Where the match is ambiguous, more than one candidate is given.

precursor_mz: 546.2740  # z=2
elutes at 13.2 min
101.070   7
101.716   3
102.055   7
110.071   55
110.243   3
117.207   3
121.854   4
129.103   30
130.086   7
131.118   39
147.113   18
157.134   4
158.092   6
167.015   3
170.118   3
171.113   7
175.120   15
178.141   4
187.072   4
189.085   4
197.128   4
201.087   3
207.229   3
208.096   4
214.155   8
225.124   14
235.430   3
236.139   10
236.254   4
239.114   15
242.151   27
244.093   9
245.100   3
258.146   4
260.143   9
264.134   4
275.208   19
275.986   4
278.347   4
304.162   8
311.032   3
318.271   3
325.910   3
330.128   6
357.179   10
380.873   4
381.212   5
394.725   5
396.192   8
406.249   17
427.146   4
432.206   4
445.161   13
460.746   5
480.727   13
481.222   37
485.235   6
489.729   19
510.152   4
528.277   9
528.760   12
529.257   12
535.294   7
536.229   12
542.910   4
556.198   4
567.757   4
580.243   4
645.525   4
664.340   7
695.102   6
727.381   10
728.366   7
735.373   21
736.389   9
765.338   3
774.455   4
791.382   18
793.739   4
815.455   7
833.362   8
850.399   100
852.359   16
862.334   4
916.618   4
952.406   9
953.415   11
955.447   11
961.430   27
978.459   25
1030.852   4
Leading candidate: LQDAEEMKK - high, 99%
PTMs: none
Formula: C45H78N12O17S
Error: +0.5 ppm
Intensity explained: 49%
Backbone bonds with an ion: 8 of 8
Protein match: Kinesin heavy chain isoform 5C (KIF5C, O60282)
Protein positions: 693-701
Neutral mass: 1090.533 Da
Order taken from the database: none
Labelled peaks:
101.070  Imm-Q
102.055  Imm-E
129.103  y1-H2O
130.086  y1-NH3
147.113  y1
187.072  internal-DA
201.087  internal-AE
214.155  a2
225.124  b2-NH3
242.151  b2
244.093  internal-QD
260.143  internal-MK
275.208  y2
330.128  internal-AEE
357.179  b3
406.249  y3
445.161  internal-DAEE
480.727  y8-H2O++
481.222  y8-NH3++
489.729  y8++
535.294  y4
664.340  y5
735.373  y6
850.399  y7
961.430  y8-NH3
978.459  y8

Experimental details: organism=Homo sapiens. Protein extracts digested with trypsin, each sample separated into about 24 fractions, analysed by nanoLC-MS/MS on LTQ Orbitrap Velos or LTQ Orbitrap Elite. Protease: trypsin. Fragmentation mode: HCD.